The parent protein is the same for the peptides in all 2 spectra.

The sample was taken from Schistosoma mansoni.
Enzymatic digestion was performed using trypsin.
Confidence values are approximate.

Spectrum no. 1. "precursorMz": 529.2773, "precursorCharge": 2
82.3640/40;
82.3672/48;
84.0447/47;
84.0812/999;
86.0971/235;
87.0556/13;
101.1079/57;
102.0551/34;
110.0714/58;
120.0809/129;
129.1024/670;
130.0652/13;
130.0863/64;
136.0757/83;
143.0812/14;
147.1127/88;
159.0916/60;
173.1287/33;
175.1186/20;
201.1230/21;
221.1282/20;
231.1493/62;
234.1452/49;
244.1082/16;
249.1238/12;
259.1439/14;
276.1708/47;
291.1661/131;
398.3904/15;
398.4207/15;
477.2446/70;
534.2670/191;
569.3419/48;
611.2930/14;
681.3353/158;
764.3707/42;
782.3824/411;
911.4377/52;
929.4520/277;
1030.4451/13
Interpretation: KFTFGWGSK
P(correct): 99%
Matched peaks: 84.0812 Imm-K-NH3 | 101.1079 a_1 | 120.0809 Imm-F | 129.1024 y_1-H2O | 130.0863 y_1-NH3 | 147.1127 y_1 | 159.0916 Imm-W | 221.1282 internal FT-CO | 234.1452 y_2 | 244.1082 internal GW | 249.1238 internal FT | 259.1439 b_2-NH3 | 276.1708 b_2 | 291.1661 y_3 | 477.2446 y_4 | 534.2670 y_5 | 681.3353 y_6 | 764.3707 y_7-H2O | 782.3824 y_7 | 911.4377 b_8 | 929.4520 y_8

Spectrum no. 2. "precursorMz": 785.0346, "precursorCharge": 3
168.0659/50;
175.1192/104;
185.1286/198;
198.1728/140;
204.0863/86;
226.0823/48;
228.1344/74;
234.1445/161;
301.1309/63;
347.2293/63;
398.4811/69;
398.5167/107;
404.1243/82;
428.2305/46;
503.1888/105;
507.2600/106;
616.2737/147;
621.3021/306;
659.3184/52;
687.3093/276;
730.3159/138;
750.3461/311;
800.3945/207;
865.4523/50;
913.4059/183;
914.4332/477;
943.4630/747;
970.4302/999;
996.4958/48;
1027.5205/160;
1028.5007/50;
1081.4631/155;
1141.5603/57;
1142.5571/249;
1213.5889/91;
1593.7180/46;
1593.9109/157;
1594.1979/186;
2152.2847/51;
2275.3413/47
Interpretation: LASDYHININNQGYENC(cam)ISK
P(correct): 99%
Matched peaks: 185.1286 b_2 | 228.1344 internal IN | 234.1445 y_2 | 301.1309 internal YH | 347.2293 y_3 | 404.1243 internal ENC(cam) | 503.1888 internal SDYH | 507.2600 y_4 | 621.3021 y_5 | 659.3184 a_6 | 687.3093 b_6 | 750.3461 y_6 | 800.3945 b_7 | 913.4059 y_7 | 914.4332 b_8 | 970.4302 y_8 | 1027.5205 b_9 | 1081.4631 y_9-NH3 | 1141.5603 b_10

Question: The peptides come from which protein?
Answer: Neuroblast differentiation-associated protein AHNAK (A0A913KUR9).

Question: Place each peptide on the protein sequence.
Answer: LASDYHININNQGYENCISK (211-230), KFTFGWGSK (440-448).

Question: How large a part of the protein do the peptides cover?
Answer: Coverage = 29/1408 residues = 2%.